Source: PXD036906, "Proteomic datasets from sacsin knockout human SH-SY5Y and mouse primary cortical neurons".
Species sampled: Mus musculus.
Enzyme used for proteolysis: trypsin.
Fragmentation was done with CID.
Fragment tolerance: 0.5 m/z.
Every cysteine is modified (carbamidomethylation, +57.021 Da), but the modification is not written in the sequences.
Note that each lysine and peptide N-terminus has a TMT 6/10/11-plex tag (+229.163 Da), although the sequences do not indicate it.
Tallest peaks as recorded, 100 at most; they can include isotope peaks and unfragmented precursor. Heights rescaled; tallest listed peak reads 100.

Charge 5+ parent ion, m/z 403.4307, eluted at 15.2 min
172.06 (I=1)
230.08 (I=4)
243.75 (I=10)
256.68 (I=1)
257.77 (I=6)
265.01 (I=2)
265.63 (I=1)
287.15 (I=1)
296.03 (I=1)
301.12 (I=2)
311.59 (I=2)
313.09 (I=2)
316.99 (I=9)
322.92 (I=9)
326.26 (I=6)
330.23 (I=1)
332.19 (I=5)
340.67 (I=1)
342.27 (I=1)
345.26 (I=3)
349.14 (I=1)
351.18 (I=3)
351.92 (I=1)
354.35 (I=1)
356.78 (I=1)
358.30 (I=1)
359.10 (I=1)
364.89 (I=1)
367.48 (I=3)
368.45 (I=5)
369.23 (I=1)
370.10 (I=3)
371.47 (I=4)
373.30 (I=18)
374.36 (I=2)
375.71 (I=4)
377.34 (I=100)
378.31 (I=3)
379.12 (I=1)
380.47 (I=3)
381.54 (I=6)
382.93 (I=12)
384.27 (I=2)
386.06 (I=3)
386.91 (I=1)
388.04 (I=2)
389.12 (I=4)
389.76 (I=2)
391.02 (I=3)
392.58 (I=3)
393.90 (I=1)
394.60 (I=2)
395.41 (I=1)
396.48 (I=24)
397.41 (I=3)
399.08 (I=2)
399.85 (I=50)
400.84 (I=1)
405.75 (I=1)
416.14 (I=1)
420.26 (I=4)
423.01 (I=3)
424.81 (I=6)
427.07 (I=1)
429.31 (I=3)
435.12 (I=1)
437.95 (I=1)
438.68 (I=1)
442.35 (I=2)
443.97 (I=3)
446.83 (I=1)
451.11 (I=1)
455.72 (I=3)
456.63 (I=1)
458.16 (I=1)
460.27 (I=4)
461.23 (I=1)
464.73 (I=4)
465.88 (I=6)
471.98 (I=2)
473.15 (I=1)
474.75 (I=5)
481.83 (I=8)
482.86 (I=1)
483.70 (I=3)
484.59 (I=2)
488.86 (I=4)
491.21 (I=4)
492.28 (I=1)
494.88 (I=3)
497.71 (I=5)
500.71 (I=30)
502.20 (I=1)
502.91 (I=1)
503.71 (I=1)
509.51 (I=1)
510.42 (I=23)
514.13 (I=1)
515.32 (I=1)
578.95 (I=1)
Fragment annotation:
mz,ion
377.34,b1
378.31,b1 13C
399.85,prec-H2O 5+
491.21,y2
492.28,y2 13C
500.71,y9 3+
510.42,y5 2+
Shortlist:
- FHSQQHGNKKD (prob. 0.98)
Modifications: only the fixed ones | Monoisotopic mass: 2012.1160 Da | Explained intensity: 43% | Organism: Mus musculus | Measured neutral mass: 2012.117 Da